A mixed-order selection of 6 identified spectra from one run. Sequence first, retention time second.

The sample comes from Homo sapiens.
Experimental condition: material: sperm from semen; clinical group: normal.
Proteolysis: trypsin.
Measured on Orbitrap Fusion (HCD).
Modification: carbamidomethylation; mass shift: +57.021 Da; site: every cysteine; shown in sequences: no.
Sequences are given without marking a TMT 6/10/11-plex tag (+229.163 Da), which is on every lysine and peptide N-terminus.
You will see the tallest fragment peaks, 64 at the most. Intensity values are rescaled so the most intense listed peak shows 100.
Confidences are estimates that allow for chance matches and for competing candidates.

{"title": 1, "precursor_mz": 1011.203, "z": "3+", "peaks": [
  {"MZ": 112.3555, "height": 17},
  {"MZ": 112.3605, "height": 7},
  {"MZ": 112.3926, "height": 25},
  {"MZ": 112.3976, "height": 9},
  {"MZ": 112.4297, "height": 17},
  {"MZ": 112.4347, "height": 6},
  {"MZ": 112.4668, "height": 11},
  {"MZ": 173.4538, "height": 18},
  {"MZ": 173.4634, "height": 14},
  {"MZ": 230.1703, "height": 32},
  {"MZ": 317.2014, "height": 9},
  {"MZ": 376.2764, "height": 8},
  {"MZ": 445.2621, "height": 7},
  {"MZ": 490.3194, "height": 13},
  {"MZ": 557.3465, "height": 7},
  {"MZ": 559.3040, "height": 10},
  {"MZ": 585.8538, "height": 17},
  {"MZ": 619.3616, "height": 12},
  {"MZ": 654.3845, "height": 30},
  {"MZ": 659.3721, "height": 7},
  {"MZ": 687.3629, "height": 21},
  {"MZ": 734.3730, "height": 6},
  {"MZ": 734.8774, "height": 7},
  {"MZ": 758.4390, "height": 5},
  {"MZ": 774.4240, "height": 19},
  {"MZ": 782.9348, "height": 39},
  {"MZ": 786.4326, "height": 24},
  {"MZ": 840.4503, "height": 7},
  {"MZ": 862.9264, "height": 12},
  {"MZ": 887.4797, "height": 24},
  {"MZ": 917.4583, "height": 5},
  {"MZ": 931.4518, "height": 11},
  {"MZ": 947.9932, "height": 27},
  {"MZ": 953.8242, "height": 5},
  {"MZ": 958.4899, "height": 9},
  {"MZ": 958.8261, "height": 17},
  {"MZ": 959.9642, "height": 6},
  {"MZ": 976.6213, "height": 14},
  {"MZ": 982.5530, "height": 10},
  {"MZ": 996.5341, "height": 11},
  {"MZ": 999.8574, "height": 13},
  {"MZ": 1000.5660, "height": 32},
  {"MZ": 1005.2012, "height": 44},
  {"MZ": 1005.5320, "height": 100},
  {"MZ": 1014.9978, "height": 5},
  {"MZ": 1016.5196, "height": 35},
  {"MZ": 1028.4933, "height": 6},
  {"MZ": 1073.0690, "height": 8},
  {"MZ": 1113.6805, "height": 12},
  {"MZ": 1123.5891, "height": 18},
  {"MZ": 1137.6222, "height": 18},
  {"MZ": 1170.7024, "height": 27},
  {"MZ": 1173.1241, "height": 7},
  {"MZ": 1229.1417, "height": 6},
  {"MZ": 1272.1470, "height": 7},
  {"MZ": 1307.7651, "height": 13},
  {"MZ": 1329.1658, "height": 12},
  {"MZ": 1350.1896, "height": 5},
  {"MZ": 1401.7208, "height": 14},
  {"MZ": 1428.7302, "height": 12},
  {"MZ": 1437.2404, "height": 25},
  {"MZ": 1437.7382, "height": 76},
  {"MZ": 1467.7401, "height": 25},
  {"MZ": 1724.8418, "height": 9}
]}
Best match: SQNQVTIHSQDQEHGHKENK
ID confidence: 0.99
Peak assignments: 230.1703 (intact tag); 317.2014 (b1); 376.2764 (y1); 445.2621 (b2); 490.3194 (y2); 557.3465 (y5++); 559.3040 (b3); 585.8538 (y6++); 619.3616 (y3); 654.3845 (y7++); 659.3721 (a4); 687.3629 (b4); 734.3730 (b11++); 734.8774 (b11++ isotope); 758.4390 (a5); 774.4240 (y9-NH3++); 782.9348 (y9++); 786.4326 (b5); 840.4503 (y10++); 862.9264 (b13++); 887.4797 (b6); 931.4518 (b14++); 947.9932 (y12++); 959.9642 (b15++); 976.6213 (y4); 982.5530 (b7-H2O); 1000.5660 (b7); 1005.2012 (precursor-H2O+++); 1005.5320 (precursor-NH3+++); 1016.5196 (y13++); 1028.4933 (b16++); 1073.0690 (y14++); 1113.6805 (y5); 1123.5891 (y15++); 1137.6222 (b8); 1170.7024 (y6); 1173.1241 (y16++); 1307.7651 (y7); 1467.7401 (b11); 1724.8418 (b13)
RT: 9.6 min

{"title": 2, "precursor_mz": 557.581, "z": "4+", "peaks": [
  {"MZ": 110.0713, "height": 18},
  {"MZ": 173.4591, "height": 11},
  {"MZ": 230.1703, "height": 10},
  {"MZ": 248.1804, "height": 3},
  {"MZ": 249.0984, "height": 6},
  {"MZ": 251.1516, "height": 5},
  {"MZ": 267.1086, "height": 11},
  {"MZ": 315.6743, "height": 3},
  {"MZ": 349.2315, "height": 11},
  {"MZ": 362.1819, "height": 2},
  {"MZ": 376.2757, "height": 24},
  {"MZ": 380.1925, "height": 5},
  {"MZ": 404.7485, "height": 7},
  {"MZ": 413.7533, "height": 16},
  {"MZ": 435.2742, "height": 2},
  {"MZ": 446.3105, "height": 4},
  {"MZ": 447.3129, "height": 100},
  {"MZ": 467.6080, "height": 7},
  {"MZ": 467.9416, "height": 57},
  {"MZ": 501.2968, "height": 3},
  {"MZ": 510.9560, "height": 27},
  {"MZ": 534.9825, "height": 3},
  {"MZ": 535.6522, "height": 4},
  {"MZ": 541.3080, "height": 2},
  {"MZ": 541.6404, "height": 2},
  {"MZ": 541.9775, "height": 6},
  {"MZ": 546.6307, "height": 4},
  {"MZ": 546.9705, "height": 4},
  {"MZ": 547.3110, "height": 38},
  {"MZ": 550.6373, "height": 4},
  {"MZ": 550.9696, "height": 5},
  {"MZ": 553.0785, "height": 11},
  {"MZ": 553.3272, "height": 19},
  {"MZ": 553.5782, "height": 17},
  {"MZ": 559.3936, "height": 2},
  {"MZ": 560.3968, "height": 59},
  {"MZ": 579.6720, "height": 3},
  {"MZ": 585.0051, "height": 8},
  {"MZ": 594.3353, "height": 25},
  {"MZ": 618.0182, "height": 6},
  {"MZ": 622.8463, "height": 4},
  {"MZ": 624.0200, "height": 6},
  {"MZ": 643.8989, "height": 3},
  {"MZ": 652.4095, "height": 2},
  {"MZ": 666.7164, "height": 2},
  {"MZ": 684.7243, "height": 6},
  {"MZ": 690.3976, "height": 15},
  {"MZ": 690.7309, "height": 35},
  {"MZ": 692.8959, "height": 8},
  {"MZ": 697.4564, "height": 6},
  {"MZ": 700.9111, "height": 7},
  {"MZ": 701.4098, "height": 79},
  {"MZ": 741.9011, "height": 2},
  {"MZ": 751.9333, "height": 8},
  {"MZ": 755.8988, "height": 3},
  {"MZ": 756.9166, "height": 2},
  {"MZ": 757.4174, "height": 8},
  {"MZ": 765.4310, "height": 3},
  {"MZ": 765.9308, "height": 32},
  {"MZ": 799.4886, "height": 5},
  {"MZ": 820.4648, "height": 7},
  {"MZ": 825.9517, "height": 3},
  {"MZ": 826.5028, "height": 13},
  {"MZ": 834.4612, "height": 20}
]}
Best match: RDESLKVDEHLAK
ID confidence: 0.99
Peak assignments: 110.0713 (immonium H); 230.1703 (intact tag); 249.0984 (int(EH-H2O)); 251.1516 (b2++); 267.1086 (int(EH)); 315.6743 (b3++); 349.2315 (y4++); 362.1819 (int(EHL-H2O)); 376.2757 (y1); 380.1925 (int(EHL)); 404.7485 (y5-H2O++); 413.7533 (y5++); 447.3129 (y2); 467.9416 (b8+++); 501.2968 (b2); 510.9560 (b9+++); 553.0785 (precursor-H2O++++); 553.3272 (precursor-NH3++++); 553.5782 (precursor-NH3++++ isotope); 560.3968 (y3); 594.3353 (b11+++); 618.0182 (b12+++); 643.8989 (b7++); 692.8959 (b8-NH3++); 697.4564 (y4); 701.4098 (b8++); 757.4174 (b9-NH3++); 765.9308 (b9++); 799.4886 (y10++); 825.9517 (b10-NH3++); 826.5028 (y5); 834.4612 (b10++)
RT: 17.0 min

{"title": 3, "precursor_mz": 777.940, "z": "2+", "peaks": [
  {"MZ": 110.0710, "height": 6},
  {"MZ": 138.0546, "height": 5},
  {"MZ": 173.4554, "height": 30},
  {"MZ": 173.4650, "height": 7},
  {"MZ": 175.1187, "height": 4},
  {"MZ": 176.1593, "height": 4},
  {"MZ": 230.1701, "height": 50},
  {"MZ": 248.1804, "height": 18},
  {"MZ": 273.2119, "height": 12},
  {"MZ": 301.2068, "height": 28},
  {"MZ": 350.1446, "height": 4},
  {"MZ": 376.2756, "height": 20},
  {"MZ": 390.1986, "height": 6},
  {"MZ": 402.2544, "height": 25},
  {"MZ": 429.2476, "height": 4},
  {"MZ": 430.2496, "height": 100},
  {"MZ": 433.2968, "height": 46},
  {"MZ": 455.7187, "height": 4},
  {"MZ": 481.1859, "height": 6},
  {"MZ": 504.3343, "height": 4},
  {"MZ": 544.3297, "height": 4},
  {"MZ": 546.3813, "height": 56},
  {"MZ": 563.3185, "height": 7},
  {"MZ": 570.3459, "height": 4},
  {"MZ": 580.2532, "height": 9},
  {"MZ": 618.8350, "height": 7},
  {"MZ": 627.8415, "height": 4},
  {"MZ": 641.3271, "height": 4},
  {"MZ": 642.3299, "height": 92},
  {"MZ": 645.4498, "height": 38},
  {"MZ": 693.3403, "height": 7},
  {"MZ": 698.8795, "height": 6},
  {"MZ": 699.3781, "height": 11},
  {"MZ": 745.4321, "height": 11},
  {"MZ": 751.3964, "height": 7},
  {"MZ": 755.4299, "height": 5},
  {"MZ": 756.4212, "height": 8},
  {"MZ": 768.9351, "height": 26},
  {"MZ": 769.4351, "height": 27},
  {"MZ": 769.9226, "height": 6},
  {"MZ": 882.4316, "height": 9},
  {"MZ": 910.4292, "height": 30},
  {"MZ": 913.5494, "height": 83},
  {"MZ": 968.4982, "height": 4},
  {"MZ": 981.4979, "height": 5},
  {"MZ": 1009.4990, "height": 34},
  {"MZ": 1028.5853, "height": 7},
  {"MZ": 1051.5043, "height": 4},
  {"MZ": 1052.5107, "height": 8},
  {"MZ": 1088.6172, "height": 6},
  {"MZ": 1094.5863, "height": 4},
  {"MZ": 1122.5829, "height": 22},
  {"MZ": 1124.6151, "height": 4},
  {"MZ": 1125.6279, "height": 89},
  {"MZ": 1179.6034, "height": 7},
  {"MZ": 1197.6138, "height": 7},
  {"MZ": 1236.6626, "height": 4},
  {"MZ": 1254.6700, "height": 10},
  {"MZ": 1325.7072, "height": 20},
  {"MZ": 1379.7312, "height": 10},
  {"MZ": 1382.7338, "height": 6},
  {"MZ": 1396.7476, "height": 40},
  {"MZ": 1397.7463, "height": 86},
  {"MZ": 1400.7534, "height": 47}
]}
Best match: AEPDHMVLGK
ID confidence: 0.99
Peak assignments: 110.0710 (immonium H); 230.1701 (intact tag); 273.2119 (a1); 301.2068 (b1); 350.1446 (int(PDH)); 376.2756 (y1); 390.1986 (b5++); 402.2544 (a2); 430.2496 (b2); 433.2968 (y2); 455.7187 (b6++); 481.1859 (int(PDHM)); 546.3813 (y3); 563.3185 (y8++); 580.2532 (int(PDHMV)); 618.8350 (y9-H2O++); 627.8415 (y9++); 642.3299 (b4); 645.4498 (y4); 693.3403 (int(PDHMVL)); 768.9351 (precursor-H2O++); 769.4351 (precursor-H2O++ isotope); 882.4316 (a6); 910.4292 (b6); 913.5494 (y6); 981.4979 (a7); 1009.4990 (b7); 1028.5853 (y7); 1094.5863 (a8); 1122.5829 (b8); 1125.6279 (y8); 1179.6034 (b9); 1236.6626 (y9-H2O); 1254.6700 (y9)
RT: 19.2 min

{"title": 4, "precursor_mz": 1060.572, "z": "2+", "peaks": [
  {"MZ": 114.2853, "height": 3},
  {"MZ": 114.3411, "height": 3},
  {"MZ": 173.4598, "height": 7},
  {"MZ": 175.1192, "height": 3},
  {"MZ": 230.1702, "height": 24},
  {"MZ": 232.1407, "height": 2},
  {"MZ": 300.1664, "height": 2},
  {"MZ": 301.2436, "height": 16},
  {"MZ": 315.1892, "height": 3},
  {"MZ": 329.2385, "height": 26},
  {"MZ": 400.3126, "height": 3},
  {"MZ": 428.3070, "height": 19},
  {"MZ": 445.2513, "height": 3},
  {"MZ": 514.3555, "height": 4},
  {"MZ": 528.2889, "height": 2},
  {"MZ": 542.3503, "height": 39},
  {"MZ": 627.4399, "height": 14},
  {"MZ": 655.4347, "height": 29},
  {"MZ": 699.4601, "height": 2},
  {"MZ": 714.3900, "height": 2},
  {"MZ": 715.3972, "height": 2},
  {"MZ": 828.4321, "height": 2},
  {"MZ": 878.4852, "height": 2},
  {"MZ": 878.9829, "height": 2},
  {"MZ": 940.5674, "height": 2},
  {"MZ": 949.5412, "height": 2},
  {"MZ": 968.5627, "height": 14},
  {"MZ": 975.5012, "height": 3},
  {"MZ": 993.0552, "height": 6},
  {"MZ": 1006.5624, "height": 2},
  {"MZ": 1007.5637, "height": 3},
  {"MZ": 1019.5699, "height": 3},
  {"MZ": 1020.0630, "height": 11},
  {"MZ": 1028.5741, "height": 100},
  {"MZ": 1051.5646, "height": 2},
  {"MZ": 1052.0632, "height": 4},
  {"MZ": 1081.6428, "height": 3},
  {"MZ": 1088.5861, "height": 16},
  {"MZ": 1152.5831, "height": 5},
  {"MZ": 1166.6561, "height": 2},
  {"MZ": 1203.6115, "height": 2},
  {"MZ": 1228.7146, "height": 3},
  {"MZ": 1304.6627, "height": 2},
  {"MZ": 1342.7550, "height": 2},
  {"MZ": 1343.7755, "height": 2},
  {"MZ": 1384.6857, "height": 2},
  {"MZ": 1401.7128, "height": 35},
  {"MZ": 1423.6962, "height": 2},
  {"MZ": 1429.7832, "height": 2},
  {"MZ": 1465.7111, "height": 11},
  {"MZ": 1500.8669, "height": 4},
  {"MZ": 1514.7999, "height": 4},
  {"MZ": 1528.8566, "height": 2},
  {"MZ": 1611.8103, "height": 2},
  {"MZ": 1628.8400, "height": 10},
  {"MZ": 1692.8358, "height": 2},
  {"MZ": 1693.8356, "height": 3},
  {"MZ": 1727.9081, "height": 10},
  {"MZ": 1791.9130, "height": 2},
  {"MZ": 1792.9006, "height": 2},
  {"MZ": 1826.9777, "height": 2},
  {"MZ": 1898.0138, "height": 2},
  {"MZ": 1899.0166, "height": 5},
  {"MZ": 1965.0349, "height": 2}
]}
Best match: VVNLPTDLFNSVM[Oxidation]NVGR
ID confidence: 0.99
Peak assignments: 175.1192 (y1); 230.1702 (intact tag); 232.1407 (y2); 301.2436 (a1); 329.2385 (b1); 400.3126 (a2); 428.3070 (b2); 445.2513 (y4); 514.3555 (a3); 528.2889 (y5-CH4SO); 542.3503 (b3); 627.4399 (a4); 655.4347 (b4); 714.3900 (y7-CH4SO); 828.4321 (y8-CH4SO); 940.5674 (a7); 968.5627 (b7); 975.5012 (y9-CH4SO); 1028.5741 (precursor-CH4SO++); 1051.5646 (precursor-H2O++); 1052.0632 (precursor-NH3++); 1081.6428 (b8); 1088.5861 (y10-CH4SO); 1152.5831 (y10); 1203.6115 (y11-CH4SO); 1228.7146 (b9); 1304.6627 (y12-CH4SO); 1342.7550 (b10); 1401.7128 (y13-CH4SO); 1429.7832 (b11); 1465.7111 (y13); 1500.8669 (a12); 1514.7999 (y14-CH4SO); 1528.8566 (b12); 1628.8400 (y15-CH4SO); 1692.8358 (y15); 1693.8356 (y15 isotope); 1727.9081 (y16-CH4SO); 1791.9130 (y16)
RT: 34.1 min

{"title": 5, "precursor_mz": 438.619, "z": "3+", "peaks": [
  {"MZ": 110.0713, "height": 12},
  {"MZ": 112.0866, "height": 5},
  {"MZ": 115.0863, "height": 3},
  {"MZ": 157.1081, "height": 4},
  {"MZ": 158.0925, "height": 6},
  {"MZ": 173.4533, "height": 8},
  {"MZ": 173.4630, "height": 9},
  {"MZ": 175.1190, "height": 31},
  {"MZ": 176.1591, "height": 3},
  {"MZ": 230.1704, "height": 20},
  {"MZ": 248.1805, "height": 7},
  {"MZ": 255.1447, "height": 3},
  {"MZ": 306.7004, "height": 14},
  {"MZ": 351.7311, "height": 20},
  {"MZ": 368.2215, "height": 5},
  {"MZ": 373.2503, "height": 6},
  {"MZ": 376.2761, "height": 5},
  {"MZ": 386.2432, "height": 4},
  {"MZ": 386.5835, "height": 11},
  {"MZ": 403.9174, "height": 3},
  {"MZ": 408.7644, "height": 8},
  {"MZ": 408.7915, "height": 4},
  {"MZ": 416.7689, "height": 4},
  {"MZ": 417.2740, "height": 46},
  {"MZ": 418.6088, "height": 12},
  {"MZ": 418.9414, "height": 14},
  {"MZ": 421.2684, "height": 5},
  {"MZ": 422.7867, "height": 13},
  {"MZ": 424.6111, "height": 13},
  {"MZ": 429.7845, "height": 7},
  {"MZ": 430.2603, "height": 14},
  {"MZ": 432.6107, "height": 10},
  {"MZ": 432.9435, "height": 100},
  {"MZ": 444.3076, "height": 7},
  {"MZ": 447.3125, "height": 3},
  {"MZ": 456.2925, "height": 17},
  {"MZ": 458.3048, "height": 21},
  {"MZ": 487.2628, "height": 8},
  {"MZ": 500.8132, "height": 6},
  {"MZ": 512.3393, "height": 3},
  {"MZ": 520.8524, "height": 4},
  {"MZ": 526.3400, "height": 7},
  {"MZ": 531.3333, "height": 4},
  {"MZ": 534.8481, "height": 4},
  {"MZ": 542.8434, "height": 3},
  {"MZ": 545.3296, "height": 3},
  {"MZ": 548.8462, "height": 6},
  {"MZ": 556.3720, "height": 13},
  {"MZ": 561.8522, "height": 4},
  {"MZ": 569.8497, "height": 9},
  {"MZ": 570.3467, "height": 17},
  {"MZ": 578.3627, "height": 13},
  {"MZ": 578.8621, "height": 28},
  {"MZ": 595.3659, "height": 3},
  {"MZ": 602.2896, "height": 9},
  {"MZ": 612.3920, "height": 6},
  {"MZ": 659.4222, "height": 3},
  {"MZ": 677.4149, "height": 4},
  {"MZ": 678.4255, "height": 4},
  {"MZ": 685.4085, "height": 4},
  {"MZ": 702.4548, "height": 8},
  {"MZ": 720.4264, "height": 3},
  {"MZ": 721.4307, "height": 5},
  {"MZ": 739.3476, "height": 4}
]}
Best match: KDRPLAR
ID confidence: 0.85
Peak assignments: 112.0866 (immonium R-NH3); 157.1081 (y1-H2O); 158.0925 (y1-NH3); 175.1190 (y1); 230.1704 (intact tag); 306.7004 (y5++); 351.7311 (b2++); 421.2684 (b3-NH3++); 429.7845 (b3++); 432.6107 (precursor-H2O+++); 432.9435 (precursor-NH3+++); 456.2925 (y4); 526.3400 (b5-NH3++); 534.8481 (b5++); 561.8522 (b6-NH3++); 595.3659 (y5-NH3); 612.3920 (y5); 702.4548 (b2)
RT: 9.7 min

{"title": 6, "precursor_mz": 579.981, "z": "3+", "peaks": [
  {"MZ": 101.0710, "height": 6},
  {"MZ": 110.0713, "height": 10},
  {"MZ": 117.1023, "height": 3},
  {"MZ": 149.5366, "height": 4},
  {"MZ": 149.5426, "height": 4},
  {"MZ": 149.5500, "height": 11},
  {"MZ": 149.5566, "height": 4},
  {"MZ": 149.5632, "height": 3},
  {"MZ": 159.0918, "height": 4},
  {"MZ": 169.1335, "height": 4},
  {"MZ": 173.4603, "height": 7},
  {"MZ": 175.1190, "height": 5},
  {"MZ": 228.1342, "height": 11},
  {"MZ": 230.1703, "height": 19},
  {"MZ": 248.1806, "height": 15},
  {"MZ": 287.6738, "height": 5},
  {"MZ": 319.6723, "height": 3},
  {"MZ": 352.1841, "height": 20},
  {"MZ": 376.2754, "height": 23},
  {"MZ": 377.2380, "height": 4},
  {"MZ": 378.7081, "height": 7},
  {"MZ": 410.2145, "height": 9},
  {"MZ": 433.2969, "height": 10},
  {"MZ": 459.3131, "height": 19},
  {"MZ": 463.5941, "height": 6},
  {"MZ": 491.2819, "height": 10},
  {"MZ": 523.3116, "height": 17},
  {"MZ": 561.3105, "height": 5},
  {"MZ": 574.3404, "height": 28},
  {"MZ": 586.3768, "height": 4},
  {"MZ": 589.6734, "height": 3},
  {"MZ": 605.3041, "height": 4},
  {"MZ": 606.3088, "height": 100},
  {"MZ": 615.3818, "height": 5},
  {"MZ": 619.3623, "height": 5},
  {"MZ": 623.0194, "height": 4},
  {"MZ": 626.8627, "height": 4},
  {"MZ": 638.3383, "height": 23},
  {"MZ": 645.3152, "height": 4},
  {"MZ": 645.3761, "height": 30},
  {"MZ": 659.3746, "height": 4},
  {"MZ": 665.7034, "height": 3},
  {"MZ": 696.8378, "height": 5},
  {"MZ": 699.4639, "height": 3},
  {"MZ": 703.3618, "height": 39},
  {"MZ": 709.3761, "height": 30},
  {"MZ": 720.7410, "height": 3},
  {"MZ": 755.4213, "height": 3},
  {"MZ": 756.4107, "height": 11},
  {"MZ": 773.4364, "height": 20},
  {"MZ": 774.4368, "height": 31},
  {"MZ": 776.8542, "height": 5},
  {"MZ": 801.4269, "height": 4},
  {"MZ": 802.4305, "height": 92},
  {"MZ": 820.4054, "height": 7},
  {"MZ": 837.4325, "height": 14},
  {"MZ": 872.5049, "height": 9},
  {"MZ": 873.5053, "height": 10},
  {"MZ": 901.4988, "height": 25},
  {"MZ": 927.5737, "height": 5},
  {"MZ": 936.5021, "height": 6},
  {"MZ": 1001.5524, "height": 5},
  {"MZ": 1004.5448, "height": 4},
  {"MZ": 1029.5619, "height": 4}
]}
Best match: FNDPVVQADM[Oxidation]K
ID confidence: 0.99
Peak assignments: 101.0710 (immonium Q); 228.1342 (int(VQ)); 230.1703 (intact tag); 287.6738 (y3-CH4SO++); 319.6723 (y3++); 376.2754 (y1); 377.2380 (b1); 410.2145 (y5-H2O++); 459.3131 (y2-CH4SO); 491.2819 (b2); 523.3116 (y2); 574.3404 (y3-CH4SO); 606.3088 (b3); 638.3383 (y3); 645.3761 (y4-CH4SO); 703.3618 (b4); 709.3761 (y4); 773.4364 (y5-CH4SO); 774.4368 (a5); 802.4305 (b5); 820.4054 (y5-NH3); 837.4325 (y5); 872.5049 (y6-CH4SO); 873.5053 (a6); 901.4988 (b6); 936.5021 (y6); 1029.5619 (b7)
RT: 22.2 min